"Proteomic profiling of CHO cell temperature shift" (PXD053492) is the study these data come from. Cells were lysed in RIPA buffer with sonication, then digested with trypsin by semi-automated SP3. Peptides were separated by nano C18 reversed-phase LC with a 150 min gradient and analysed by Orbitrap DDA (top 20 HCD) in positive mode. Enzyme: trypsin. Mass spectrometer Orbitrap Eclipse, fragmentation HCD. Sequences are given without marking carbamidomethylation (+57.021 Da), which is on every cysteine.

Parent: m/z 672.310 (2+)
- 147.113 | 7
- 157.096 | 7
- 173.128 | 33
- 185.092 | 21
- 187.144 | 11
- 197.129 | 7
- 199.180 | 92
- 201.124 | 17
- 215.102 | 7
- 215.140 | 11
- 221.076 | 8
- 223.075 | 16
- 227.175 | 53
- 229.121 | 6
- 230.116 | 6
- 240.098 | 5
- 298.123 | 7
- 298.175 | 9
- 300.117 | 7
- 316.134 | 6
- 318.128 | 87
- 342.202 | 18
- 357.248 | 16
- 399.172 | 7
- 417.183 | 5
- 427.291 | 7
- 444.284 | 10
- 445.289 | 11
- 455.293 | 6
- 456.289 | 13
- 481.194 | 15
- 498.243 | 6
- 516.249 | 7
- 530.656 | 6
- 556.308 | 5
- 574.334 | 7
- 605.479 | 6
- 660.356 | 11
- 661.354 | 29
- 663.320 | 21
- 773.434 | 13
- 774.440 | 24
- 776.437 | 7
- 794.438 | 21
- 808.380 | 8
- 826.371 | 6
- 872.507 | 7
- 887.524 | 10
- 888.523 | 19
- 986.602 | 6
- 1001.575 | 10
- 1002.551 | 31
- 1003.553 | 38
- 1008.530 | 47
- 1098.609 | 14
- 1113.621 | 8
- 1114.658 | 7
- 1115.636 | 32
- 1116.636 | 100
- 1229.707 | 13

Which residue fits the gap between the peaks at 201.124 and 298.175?
The gap is 97.051, which matches proline (P), residue mass 97.053.

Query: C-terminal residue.
Aspartate, written D.

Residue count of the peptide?
Its length is 12 residues.

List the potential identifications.
SIPMSTVFYPSD 99%

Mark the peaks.
y3	318.13
a2	173.13
internal PMSTVF	663.32
b2	201.12
y4	481.19
b3	298.18
y2	221.08
y3-H2O	300.12
b5	516.25
internal PMS-H2O	298.12
internal PMS	316.13
b5-H2O	498.24
internal PMST	417.18

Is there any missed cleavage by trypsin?
Zero.